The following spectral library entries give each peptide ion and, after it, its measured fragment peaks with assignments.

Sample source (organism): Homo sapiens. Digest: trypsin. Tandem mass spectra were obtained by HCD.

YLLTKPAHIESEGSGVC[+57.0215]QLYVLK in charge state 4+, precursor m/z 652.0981
(101.071 11) (imm. Q)
(110.072 9) (imm. H)
(120.081 12)
(129.102 52) (y1-H2O)
(130.086 29) (y1-NH3)
(133.043 54) (imm. C(cam))
(136.076 70) (imm. Y)
(143.118 28)
(147.113 61) (y1)
(159.092 9)
(171.113 23)
(175.119 9)
(178.065 11)
(185.165 100) (int(VL-CO))
(213.160 100) (int(VL))
(215.139 11) (int(LT))
(230.150 15) (int(TK))
(231.098 10)
(242.186 9) (y2-H2O)
(244.166 18)
(249.160 72) (a2)
(258.146 9)
(260.197 54) (y2)
(277.155 77) (b2)
(284.676 9)
(289.097 31) (int(C[+57.0215]Q))
(312.228 42)
(325.188 10)
(337.150 8)
(346.156 9)
(357.214 14)
(359.265 27) (y3)
(372.224 62) (b3-H2O)
(376.224 10) (int(LYV))
(390.238 18) (b3)
(393.692 15)
(402.181 18) (int(C[+57.0215]QL))
(402.698 11)
(405.213 9) (int(QLY))
(435.248 8)
(442.302 8)
(453.742 13) (y7-NH3²⁺)
(462.255 36) (y7²⁺)
(471.293 10)
(485.773 8)
(491.285 12) (b4)
(493.205 13)
(500.760 12)
(522.329 49) (y4)
(565.239 11)
(567.304 13)
(568.346 37)
(583.834 12) (b10²⁺)
(589.981 8)
(590.287 14)
(595.816 31)
(600.333 9)
(627.349 9) (b11²⁺)
(635.413 52) (y5)
(636.321 9)
(639.383 22)
(643.357 15)
(654.335 9)
(664.310 11)
(683.365 8)
(691.337 37)
(691.869 17) (b12²⁺)
(720.380 19) (b13²⁺)
(732.433 12)
(746.447 24) (y6-NH3)
(747.393 13)
(754.890 28) (b14-H2O²⁺)
(763.471 46) (y6)
(763.897 11) (b14²⁺)
(768.424 15)
(778.408 11)
(783.401 62) (b15-H2O²⁺)
(792.407 72) (b15²⁺)
(804.389 11)
(827.945 15)
(834.436 56)
(841.941 27) (b16²⁺)
(869.479 39)
(877.415 66)
(893.474 45)
(906.474 12) (y7-NH3)
(917.471 10)
(923.503 100) (y7)
(945.448 14)
(965.429 10)
(970.542 11)
(985.987 10) (b18²⁺)
(990.500 38)
(1004.540 12)
(1044.513 15)
(1089.570 35)
(1091.573 67)
(1093.527 10)
(1194.573 12)
(1293.765 10)
Assignment confidence: 0.99